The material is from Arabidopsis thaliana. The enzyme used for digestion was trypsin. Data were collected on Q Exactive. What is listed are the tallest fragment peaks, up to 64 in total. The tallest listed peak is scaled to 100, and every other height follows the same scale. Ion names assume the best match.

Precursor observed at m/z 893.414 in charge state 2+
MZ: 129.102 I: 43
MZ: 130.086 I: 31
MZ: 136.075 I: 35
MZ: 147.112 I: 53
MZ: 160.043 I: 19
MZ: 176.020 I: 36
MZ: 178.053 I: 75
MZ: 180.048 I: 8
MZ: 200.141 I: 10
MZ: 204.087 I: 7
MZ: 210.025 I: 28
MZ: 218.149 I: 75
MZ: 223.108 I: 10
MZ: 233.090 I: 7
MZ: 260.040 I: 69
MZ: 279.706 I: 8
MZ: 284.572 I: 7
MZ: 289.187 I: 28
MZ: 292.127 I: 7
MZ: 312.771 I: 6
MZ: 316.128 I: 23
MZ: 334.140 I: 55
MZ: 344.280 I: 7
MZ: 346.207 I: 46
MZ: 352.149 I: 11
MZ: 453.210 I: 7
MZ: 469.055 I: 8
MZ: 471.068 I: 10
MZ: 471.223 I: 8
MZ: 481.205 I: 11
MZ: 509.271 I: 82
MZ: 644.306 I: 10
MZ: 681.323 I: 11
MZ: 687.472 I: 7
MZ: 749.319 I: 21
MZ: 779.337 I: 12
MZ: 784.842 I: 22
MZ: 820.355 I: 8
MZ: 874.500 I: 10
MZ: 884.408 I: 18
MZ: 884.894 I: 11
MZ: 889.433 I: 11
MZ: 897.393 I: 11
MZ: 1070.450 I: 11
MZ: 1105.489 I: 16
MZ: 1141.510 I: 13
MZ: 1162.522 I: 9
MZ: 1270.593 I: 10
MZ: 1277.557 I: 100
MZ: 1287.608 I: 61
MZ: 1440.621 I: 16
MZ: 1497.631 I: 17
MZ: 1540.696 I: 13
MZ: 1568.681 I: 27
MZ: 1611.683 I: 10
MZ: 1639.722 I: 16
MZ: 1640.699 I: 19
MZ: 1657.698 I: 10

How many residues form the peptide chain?
16 residues in total.

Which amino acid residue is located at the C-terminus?
Lysine, K.

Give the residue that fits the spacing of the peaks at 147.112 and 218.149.
The gap equals 71.037 and corresponds to alanine (A), which has a residue mass of 71.037.

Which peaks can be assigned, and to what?
147.112 [y1 +K], 218.149 [y2 +A], 289.187 [y3 +A], 346.207 [y4 +G], 509.271 [y5 +Y], 681.323 [y7 +GD], 897.393 [y9 +SE], 1287.608 [y12 +PHR], 644.306 [y12++], 352.149 [b3 +YST], 889.433 [b7], 1105.489 [b9 +SE], 1162.522 [b10 +G], 1277.557 [b11 +D], 1440.621 [b12 +Y], 1497.631 [b13 +G], 749.319 [b13++], 1568.681 [b14 +A], 784.842 [b14++], 1639.722 [b15 +A], 820.355 [b15++], 129.102 [y1-H2O], 130.086 [y1-NH3], 200.141 [y2-H2O], 1270.593 [y12-NH3], 233.090 [b2-H2O], 334.140 [b3-H2O], 481.205 [b4-H2O], 223.108 [a2], 884.408 [parent-H2O++], 884.894 [parent-NH3++], 292.127 [internal-YGA], 136.075 [imm. Y]

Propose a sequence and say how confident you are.
YSTFPHRSEGDYGAAK - 99%

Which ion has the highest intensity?
Assignment for m/z 1277.557: b11, i.e. the first 11 residues (YSTFPHRSEGD), charge 1+.

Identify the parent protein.
Small ribosomal subunit protein uS5c (rps5, P93014), residues 215 to 230; it is shared, with other genes numbering 1.

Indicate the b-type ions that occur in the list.
b3, b7, b9, b10, b11, b12, b13, b14 and b15.